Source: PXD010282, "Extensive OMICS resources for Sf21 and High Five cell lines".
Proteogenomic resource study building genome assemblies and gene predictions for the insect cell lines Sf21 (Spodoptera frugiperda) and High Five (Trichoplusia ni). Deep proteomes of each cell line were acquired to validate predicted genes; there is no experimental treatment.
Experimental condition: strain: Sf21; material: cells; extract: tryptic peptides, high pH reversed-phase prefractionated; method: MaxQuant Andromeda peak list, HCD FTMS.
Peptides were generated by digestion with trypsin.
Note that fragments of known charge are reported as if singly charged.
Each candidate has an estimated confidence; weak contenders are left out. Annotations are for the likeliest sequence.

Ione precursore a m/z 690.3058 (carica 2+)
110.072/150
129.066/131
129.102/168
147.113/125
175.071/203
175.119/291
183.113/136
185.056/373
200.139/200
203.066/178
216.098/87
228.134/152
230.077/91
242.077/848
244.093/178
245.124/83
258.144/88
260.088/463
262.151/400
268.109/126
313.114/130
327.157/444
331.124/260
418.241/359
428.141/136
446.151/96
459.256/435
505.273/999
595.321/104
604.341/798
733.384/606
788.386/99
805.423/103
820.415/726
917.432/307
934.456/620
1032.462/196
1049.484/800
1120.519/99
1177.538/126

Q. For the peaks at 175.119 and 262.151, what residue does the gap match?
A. The gap is 87.032, which matches serine (S), residue mass 87.032.

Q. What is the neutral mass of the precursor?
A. The value is 1378.597 Da, the product of (m/z − 1.00728) and 2.

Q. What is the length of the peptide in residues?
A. Residues: 14.

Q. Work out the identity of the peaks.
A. 175.119 = y1 +R | 262.151 = y2 +S | 418.241 = y4 +GV | 505.273 = y5 +S | 604.341 = y6 +V | 733.384 = y7 +E | 820.415 = y8 +S | 934.456 = y9 +N | 1049.484 = y10 +D | 1120.519 = y11 +A | 1177.538 = y12 +G | 203.066 = b2 +DS | 260.088 = b3 +G | 331.124 = b4 +A | 446.151 = b5 +D | 245.124 = y2-NH3 | 917.432 = y9-NH3 | 1032.462 = y10-NH3 | 185.056 = b2-H2O | 242.077 = b3-H2O | 313.114 = b4-H2O | 428.141 = b5-H2O | 175.071 = a2 | 129.066 = internal-GA | 216.098 = internal-SGA | 230.077 = internal-DN | 244.093 = internal-GAD

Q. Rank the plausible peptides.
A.
1) DSGADNSEVSGVSR	firm

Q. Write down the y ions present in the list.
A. y1, y2, y4, y5, y6, y7, y8, y9, y10, y11 and y12.

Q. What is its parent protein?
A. Tyrosine-protein kinase-like otk isoform X1 (LOC118276926, A0A9R0DYR7, Spodoptera frugiperda), residues 334 to 347 (other genes whose proteins hold it: 1).

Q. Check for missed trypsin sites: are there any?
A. No.